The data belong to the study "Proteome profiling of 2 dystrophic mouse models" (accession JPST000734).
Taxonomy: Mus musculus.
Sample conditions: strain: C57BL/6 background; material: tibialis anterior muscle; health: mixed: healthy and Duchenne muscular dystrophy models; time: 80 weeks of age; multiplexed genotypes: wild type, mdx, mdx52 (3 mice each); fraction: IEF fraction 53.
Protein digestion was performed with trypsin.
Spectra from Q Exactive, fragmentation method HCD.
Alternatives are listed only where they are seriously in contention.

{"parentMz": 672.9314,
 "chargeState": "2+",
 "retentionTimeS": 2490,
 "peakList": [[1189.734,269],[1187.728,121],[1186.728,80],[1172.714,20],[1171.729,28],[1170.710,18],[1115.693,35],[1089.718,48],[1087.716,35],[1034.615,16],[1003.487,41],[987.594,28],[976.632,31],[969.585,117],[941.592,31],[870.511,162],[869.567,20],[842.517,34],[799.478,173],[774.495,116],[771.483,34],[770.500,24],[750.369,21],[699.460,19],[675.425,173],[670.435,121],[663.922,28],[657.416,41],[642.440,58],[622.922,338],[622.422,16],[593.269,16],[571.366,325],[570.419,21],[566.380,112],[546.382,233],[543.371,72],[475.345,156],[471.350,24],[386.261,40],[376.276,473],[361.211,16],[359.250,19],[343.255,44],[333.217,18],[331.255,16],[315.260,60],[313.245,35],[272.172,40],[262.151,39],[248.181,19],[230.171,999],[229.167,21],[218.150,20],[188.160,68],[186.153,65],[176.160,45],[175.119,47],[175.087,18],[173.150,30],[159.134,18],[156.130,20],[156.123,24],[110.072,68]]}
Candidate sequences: {"[+229.1629]-LK[+100.0160]VEAVK[+229.1629]": "90%"}
Mods: a TMT 6/10/11-plex tag on the N-terminus, succinylation on K2 and a TMT 6/10/11-plex tag on K7
Formula: C56[13C]8H111N11[15N]2O17
Theoretical neutral mass: 1343.8430 Da
Precursor mass error: +3.9 ppm
Share of listed intensity explained: 63%
Backbone bonds with an ion: 6 of 6
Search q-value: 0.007
From protein: Titin (Ttn, A2ASS6)
Location: 2708-2714
Observed mass: 1343.848 Da
Explained peaks:
m/z 376.276: y1
m/z 475.345: y2
m/z 546.382: y3
m/z 675.425: y4
m/z 774.495: y5
m/z 343.255: b1
m/z 571.366: b2
m/z 670.435: b3
m/z 799.478: b4
m/z 870.511: b5
m/z 969.585: b6
m/z 359.250: y1-NH3
m/z 657.416: y4-H2O
m/z 315.260: a1
m/z 543.371: a2
m/z 642.440: a3
m/z 771.483: a4
m/z 842.517: a5
m/z 941.592: a6
m/z 663.922: precursor-H2O(2+)
m/z 230.171: intact tag